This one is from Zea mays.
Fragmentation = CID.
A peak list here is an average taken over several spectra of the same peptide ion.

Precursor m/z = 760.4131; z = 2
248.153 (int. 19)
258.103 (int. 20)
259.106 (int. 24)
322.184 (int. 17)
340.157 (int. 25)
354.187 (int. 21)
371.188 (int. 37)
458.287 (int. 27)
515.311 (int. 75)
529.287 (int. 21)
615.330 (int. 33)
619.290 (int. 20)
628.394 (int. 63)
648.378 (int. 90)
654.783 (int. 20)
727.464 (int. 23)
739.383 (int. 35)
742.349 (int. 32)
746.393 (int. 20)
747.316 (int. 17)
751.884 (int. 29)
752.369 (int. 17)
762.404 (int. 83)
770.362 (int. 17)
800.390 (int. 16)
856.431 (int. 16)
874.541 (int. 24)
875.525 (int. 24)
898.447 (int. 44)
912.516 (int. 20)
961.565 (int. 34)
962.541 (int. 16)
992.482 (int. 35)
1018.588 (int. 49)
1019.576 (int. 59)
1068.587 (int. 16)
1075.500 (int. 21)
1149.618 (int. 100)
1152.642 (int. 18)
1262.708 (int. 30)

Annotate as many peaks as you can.
248.15 y(2) +TK
458.29 y(4) +PI
515.31 y(5) +G
628.39 y(6) +I
727.46 y(7) +V
874.54 y(8) +F
961.57 y(9) +S
1018.59 y(10) +G
1149.62 y(11) +M
1262.71 y(12) +I
258.10 b(2) +EQ
371.19 b(3) +I
751.88 prec-NH3 2+
1019.58 y(10) iso1

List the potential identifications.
{"EQIMGSFVIGPITK": 0.99}

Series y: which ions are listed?
y2, y4, y5, y6, y7, y8, y9, y10, y11 and y12.

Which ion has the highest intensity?
The peak at m/z 1149.618 is y(11): the last 11 residues (MGSFVIGPITK), charge 1+.